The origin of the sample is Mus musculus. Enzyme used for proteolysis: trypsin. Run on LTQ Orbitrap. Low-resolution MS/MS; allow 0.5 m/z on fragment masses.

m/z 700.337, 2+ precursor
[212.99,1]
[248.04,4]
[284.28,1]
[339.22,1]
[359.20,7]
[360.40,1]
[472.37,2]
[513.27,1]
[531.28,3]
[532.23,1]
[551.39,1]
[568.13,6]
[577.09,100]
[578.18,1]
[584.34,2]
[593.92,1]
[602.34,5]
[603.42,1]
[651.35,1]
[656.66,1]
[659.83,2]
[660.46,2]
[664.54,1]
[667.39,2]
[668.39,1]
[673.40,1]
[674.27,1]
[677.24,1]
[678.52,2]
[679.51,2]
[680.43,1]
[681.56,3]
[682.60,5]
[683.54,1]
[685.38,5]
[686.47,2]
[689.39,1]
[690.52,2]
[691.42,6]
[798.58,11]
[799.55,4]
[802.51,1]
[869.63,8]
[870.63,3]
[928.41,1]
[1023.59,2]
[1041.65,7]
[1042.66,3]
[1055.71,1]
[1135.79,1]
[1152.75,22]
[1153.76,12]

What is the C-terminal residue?
Lysine [K].

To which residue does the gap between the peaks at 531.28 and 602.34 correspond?
Gap: 71.06 | Match: alanine (A) | Residue mass: 71.04

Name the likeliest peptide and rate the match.
#1 SC[Carbamidomethyl]PWATPQLPDK [almost certain]

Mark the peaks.
248.04: b2 | 359.20: y3 | 360.40: y3 iso1 | 472.37: y4 | 531.28: b4 | 532.23: b4 iso1 | 568.13: y10-H2O^2 | 577.09: y10^2 | 584.34: b5-H2O | 602.34: b5 | 603.42: b5 iso1 | 685.38: b6-H2O | 686.47: b6-H2O iso1 | 691.42: precursor-H2O^2 | 798.58: y7 | 799.55: y7 iso1 | 869.63: y8 | 870.63: y8 iso1 | 1023.59: b9-H2O | 1041.65: b9 | 1042.66: b9 iso1 | 1152.75: y10 | 1153.76: y10 iso1

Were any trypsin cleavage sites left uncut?
Zero missed sites.

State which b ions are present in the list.
b2, b4, b5 and b9.

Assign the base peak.
That's y10^2 at m/z 577.09, in other words the last 10 residues (PWATPQLPDK), charge 2+.

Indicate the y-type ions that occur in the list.
y3, y4, y7, y8 and y10.